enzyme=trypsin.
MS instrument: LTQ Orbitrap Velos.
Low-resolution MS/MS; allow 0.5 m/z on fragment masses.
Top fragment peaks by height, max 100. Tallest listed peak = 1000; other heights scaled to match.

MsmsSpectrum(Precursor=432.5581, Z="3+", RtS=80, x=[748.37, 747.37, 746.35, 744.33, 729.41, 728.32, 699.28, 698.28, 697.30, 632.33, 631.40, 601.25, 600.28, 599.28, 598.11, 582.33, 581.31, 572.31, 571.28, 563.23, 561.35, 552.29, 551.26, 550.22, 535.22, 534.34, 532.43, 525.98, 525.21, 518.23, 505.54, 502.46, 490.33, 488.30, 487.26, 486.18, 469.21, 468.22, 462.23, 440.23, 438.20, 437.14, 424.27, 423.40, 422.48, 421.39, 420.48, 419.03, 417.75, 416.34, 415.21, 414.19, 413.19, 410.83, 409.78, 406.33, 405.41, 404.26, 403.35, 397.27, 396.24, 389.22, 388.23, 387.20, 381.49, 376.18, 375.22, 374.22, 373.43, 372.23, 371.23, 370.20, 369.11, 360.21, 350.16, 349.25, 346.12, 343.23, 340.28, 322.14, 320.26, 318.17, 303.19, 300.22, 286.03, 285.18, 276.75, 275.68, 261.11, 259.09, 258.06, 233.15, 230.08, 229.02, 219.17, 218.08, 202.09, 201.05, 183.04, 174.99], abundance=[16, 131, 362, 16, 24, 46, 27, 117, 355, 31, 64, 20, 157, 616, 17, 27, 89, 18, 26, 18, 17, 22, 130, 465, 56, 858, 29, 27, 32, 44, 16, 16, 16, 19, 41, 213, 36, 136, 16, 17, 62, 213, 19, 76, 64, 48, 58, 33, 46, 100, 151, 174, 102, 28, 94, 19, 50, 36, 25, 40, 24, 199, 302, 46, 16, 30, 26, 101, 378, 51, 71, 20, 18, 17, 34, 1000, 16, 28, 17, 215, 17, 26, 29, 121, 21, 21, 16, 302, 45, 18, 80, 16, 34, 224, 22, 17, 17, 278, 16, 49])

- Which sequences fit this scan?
  DLGSLIFIDM[Oxidation]R (99%)

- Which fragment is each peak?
  y1: 174.99
y2: 322.14
y3: 437.14
y4: 550.22
y4²⁺: 275.68
y5: 697.30
y5²⁺: 349.25
y9²⁺: 534.34
b2: 229.02
b5: 486.18
b6: 599.28
b6²⁺: 300.22
b7: 746.35
b7²⁺: 373.43
b5-H2O: 468.22
b6-H2O: 581.31
a2: 201.05
a3: 258.06
y3 isotope: 438.20
b5-H2O isotope: 469.21
b5 isotope: 487.26
y4 isotope: 551.26
b6-H2O isotope: 582.33
b6 isotope: 600.28
y5 isotope: 698.28
b7 isotope: 747.37

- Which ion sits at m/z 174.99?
  m/z 174.99 corresponds to y1, i.e. the last residue (R), charge 1+.

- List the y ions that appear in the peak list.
  y1, y2, y3, y4, y5 and y9.

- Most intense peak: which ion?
  m/z 349.25 is labelled y5²⁺, which refers to the last 5 residues (FIDMR), charge 2+.